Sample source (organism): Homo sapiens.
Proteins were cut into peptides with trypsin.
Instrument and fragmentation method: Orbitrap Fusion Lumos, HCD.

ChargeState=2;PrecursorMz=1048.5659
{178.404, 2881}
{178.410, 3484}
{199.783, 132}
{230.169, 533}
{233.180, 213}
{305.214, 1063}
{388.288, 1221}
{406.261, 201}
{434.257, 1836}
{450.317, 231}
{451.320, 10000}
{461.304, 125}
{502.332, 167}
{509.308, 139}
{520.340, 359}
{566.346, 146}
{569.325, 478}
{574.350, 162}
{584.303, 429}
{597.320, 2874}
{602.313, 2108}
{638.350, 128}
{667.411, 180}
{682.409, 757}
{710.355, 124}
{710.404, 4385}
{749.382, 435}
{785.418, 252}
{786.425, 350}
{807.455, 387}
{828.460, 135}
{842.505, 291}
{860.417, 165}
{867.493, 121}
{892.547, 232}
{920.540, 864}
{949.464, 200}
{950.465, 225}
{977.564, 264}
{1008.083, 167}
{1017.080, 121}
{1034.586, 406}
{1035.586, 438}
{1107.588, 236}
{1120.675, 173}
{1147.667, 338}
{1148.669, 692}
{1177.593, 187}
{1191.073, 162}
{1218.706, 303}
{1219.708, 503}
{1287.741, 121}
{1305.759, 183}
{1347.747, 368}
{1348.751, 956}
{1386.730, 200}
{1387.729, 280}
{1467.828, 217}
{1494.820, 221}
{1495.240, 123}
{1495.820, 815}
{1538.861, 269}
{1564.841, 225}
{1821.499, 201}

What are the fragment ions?
451.320 -> y1 +K(+304.21), 602.313 -> y2 +C(+47.98), 749.382 -> y3 +F, 949.464 -> y5 +AE, 1386.730 -> y10, 434.257 -> b1 +(+304.21)-E, 597.320 -> b2 +Y, 710.404 -> b3 +L, 807.455 -> b4 +P, 920.540 -> b5 +I, 977.564 -> b6 +G, 1034.586 -> b7 +G, 1147.667 -> b8 +L, 1218.706 -> b9 +A, 1347.747 -> b10 +E, 1494.820 -> b11 +F, 584.303 -> y2-H2O, 860.417 -> y4-H2O, 406.261 -> a1, 569.325 -> a2, 682.409 -> a3, 892.547 -> a5, 509.308 -> int PIGGLA, 305.214 -> whole tag, 950.465 -> y5 isotope, 1035.586 -> b7 isotope, 1387.729 -> y10 isotope

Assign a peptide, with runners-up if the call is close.
(+304.21)-EYLPIGGLAEFC(+47.98)K(+304.21)
Certainty: fairly confident, 90%

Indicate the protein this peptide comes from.
Aspartate aminotransferase, mitochondrial (GOT2, P00505), residues 95 to 107.

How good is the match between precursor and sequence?
The expected m/z is 1048.5651, making the error +0.8 ppm.

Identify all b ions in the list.
b1, b2, b3, b4, b5, b6, b7, b8, b9, b10 and b11.

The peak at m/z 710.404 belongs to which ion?
m/z 710.404, ion b3, the first 3 residues (EYL), charge 1+.